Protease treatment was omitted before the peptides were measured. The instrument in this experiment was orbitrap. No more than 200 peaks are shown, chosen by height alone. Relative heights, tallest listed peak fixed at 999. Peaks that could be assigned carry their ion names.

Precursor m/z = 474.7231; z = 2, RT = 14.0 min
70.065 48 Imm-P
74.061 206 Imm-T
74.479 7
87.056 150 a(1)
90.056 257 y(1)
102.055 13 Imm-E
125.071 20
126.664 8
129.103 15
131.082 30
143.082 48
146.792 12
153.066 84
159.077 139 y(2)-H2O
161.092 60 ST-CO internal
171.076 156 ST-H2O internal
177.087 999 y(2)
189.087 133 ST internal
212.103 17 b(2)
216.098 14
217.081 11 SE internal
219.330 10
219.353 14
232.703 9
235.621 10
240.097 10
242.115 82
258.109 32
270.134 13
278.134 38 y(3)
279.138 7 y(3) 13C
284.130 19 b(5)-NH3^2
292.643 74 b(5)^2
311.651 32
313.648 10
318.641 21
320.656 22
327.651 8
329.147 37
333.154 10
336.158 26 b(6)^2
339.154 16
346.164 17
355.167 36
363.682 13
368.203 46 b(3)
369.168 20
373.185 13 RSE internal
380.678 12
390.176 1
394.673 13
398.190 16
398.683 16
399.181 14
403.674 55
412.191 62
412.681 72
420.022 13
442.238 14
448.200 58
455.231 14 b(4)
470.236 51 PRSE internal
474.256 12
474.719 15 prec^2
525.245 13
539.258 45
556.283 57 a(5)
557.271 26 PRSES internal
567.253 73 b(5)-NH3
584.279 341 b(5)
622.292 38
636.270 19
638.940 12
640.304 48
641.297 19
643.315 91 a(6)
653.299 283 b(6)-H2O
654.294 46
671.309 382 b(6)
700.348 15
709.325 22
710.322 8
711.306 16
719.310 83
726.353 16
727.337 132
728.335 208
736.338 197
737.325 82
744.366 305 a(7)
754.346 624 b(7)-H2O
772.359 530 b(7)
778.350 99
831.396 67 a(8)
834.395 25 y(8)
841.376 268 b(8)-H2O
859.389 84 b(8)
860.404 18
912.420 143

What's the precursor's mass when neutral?
Computed: 947.432 Da. Method: (m/z − 1.00728) × 2.

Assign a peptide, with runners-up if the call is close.
NPRSESTSA [near certain, 99%]